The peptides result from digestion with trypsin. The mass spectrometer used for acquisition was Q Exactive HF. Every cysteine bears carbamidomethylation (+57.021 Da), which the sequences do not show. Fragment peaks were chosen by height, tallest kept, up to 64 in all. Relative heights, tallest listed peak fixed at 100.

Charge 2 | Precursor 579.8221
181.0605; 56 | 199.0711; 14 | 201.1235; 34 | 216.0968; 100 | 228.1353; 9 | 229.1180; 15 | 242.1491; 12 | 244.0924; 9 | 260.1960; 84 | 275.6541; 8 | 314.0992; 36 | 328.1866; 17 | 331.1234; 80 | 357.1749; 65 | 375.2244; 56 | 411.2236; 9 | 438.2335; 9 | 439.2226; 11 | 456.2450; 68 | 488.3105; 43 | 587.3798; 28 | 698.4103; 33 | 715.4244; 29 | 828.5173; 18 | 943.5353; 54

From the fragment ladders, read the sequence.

With m/z 579.8221 and charge 2+, the precursor has a neutral mass of 1157.630 Da.

y ladder (C-terminus first), start = water + proton (19.018):
y2 260.1960: +241.1782 = maybe K + L/I; order not shown
y3 375.2244: +115.0284 = D
y4 488.3105: +113.0861 = L/I
y5 587.3798: +99.0693 = V
y6 715.4244: +128.0446 = Q
y7 828.5173: +113.0929 = L/I
y8 943.5353: +115.0180 = D
From the last y ion to the whole peptide (MH+): 215.10 = maybe N + T, or Q + S; order not shown

b ladder (N-terminus first), start = proton (1.007):
b2 216.0968: +215.0895 = maybe N + T, or Q + S; order not shown
b3 331.1234: +115.0266 = D

Partial sequence: (215.0895 Da)DLQVLD(241.1782 Da). L is written for L/I.

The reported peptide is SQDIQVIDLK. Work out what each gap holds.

215.0895: SQ, 215.091 by calculation
241.1782: LK, 241.179 by calculation
Its calculated mass is 1157.629 Da, and the precursor gives 1157.630.

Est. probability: 0.99
Interpreted peaks: b2-NH3 199.07, internal-DI-CO 201.12, b2 216.10, internal-QV 228.14, internal-DI 229.12, internal-IQ 242.15, internal-QD 244.09, y2 260.20, b3-NH3 314.10, internal-VID 328.19, b3 331.12, internal-QDI 357.17, y3 375.22, internal-DIQV 456.25, y4 488.31, y5 587.38, y6-NH3 698.41, y6 715.42, y7 828.52, y8 943.54